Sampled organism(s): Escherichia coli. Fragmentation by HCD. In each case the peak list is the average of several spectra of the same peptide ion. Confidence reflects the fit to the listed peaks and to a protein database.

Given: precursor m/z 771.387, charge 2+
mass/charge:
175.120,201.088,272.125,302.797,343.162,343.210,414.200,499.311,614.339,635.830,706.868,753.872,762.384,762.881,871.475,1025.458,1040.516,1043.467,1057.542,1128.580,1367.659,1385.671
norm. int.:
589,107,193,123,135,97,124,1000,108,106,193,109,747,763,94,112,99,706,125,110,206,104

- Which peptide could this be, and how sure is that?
  EAAAAAGEKEDAPRR [0.99]

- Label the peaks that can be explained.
  y4 499.31
precursor-NH3++ 762.88
precursor-H2O++ 762.38
b11 1043.47
y1 175.12
b14 1367.66
b3 272.13
y14++ 706.87
b4 343.16
y9 1057.54
b5 414.20
b11-H2O 1025.46
y10 1128.58
y5 614.34
b2 201.09
y12++ 635.83
y9-NH3 1040.52
y7 871.48

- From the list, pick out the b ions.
  b2, b3, b4, b5, b11 and b14.

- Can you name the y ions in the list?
  y1, y4, y5, y7, y9, y10, y12 and y14.

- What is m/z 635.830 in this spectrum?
  m/z 635.830, ion y12++, the last 12 residues (AAAGEKEDAPRR), charge 2+.